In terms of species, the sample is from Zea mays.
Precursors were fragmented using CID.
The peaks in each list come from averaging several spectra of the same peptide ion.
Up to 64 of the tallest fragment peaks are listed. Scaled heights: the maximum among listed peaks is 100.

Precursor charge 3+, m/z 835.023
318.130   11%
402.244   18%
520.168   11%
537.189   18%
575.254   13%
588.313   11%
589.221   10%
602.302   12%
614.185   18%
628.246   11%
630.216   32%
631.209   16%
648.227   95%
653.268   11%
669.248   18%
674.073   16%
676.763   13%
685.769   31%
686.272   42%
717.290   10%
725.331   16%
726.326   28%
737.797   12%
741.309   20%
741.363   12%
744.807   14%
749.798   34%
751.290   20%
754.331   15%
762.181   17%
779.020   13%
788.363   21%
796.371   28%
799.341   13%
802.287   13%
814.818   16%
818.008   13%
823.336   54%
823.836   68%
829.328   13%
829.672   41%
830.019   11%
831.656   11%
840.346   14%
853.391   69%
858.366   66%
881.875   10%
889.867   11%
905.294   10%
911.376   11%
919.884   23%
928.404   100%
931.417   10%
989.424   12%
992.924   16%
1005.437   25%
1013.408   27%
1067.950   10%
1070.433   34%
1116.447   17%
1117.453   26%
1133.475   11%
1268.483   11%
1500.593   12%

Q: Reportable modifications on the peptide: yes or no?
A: Yes. Modification entry: carbamidomethylation on C3, carbamidomethylation on C15 and carbamidomethylation on C18.

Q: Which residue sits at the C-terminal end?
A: Arginine, R.

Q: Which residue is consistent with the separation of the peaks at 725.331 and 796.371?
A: gap=71.040; residue=alanine (A); residue mass=71.037

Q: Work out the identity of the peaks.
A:
- 402.24: y3
- 725.33: y5
- 796.37: y6
- 853.39: y7
- 1013.41: y8
- 1070.43: y9
- 628.25: y11++
- 685.77: y12++
- 749.80: y13++
- 823.34: y14++
- 928.40: y16++
- 520.17: b5
- 648.23: b6
- 858.37: b8
- 1005.44: b9
- 1133.48: b10
- 676.76: y12-H2O++
- 741.31: y13-NH3++
- 814.82: y14-NH3++
- 919.88: y16-NH3++
- 630.22: b6-H2O
- 631.21: b6-NH3
- 840.35: b8-H2O
- 1116.45: b10-NH3
- 829.33: prec-NH3+++
- 686.27: y12++ 13C
- 823.84: y14++ 13C

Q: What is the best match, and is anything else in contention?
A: TSC(+57.02)GNQPLFQDGQGC(+57.02)GAC(+57.02)YQVR (prob. 99%)